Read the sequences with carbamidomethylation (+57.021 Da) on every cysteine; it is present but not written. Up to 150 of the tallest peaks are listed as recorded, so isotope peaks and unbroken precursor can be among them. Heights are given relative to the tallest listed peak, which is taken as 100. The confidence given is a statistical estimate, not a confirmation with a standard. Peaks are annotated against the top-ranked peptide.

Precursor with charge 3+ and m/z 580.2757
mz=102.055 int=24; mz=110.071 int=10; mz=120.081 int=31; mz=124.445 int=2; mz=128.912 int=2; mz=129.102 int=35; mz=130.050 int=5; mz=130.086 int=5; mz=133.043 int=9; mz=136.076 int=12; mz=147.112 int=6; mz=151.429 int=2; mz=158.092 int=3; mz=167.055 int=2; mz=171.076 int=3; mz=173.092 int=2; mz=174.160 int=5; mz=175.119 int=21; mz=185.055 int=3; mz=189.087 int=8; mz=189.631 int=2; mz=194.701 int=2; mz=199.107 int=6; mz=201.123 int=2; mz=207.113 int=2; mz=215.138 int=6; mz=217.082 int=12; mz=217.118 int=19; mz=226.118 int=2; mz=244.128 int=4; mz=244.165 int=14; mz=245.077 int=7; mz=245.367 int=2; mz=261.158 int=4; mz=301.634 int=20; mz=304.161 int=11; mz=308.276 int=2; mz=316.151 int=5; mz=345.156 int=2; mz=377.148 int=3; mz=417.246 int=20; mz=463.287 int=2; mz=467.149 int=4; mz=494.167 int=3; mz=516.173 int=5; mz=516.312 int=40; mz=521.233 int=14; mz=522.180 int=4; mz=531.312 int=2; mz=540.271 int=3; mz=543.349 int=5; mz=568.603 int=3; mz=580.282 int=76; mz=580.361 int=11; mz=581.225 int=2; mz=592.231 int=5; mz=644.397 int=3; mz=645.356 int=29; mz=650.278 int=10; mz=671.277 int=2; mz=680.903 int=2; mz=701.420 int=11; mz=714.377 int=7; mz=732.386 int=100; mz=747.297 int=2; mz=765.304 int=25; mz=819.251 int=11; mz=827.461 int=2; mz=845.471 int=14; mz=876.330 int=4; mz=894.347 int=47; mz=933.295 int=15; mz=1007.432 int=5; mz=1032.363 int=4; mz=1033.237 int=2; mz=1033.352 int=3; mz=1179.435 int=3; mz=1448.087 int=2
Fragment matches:
175.12,y1
304.16,y2
417.25,y3
516.31,y4
645.36,y5
732.39,y6
845.47,y7
244.13,b2
521.23,b5
650.28,b6
765.30,b7
894.35,b8
1007.43,b9
158.09,y1-NH3
714.38,y6-H2O
827.46,y7-H2O
226.12,b2-H2O
171.08,b4-NH3(2+)
747.30,b7-H2O
876.33,b8-H2O
189.09,internal SE-CO
201.12,internal LS
217.08,internal SE
245.08,internal ED
316.15,internal SEV
102.06,Imm-E
136.08,Imm-Y
Best hit: KN(+0.98)GGYEDELSEVLER
Est. probability: 98%
Other contenders: none in contention
Mass error: -0.3 ppm
Cleavages seen: 11 of 14
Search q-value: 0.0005
Measured neutral mass: 1737.805 Da

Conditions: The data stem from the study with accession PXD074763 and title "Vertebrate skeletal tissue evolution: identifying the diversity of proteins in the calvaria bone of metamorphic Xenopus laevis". Derived from Xenopus laevis. Enzyme used for proteolysis: trypsin. These spectra were measured on Q Exactive HF-X. Where isotope peaks gave a fragment's charge, it was converted to its singly charged m/z.